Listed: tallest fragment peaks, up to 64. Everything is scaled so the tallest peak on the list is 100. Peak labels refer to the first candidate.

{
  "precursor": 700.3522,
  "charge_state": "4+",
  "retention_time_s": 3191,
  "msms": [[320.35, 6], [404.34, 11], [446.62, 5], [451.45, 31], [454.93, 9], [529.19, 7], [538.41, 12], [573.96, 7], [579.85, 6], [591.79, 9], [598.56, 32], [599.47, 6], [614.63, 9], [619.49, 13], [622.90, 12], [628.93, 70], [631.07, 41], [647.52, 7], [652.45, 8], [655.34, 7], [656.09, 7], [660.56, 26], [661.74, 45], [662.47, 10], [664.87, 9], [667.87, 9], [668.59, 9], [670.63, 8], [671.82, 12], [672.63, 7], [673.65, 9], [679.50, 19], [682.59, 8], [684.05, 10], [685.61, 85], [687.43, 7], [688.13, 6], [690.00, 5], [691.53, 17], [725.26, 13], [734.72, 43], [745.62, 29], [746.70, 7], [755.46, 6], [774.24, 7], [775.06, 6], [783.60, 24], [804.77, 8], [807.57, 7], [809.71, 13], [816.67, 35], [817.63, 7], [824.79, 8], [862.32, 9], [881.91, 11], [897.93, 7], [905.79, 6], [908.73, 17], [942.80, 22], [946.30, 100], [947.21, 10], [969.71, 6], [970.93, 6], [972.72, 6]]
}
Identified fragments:
| m/z | ion |
|---|---|
| 451.45 | y(1) |
| 598.56 | y(2) |
| 599.47 | y(2) isotope |
| 628.93 | b(14)^3+ |
| 631.07 | y(13)^3+ |
| 660.56 | b(4) |
| 664.87 | b(10)^2+ or y(14)^3+ |
| 685.61 | b(16)^3+ |
| 734.72 | b(17)^3+ |
| 745.62 | y(3) |
| 746.70 | y(3) isotope |
| 804.77 | y(10)^2+ |
| 807.57 | b(5) |
| 809.71 | b(12)^2+ |
| 816.67 | y(4) |
| 817.63 | y(4) isotope |
| 908.73 | b(6) |
| 942.80 | b(14)^2+ |
| 946.30 | y(13)^2+ |
Call: (+304.21)-GSPNFTPGEHC(+57.02)EEHVAFFK(+304.21)
ID confidence: 99%
Modifications: a TMTpro tag on the N-terminus, carbamidomethylation on C11 and a TMTpro tag on K19
Elemental formula: C114[13C]14H186N28[15N]4O36S
Calculated mass: 2797.3779 Da
Precursor error: +0.6 ppm
Bond coverage: 10 of 18
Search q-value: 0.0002
Protein's organism: Homo sapiens
Residues the ladder does not order: G1-N4, P7-E9, H10-E12, E13-H14

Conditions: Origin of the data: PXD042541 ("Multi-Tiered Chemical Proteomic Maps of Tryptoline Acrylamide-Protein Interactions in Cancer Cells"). Sample organism: Homo sapiens. Conditions of this sample: strain: Ramos; material: cells. The digesting enzyme was trypsin. Fragmentation was carried out by CID. Fragment masses are of low resolution, good to about 0.5 m/z.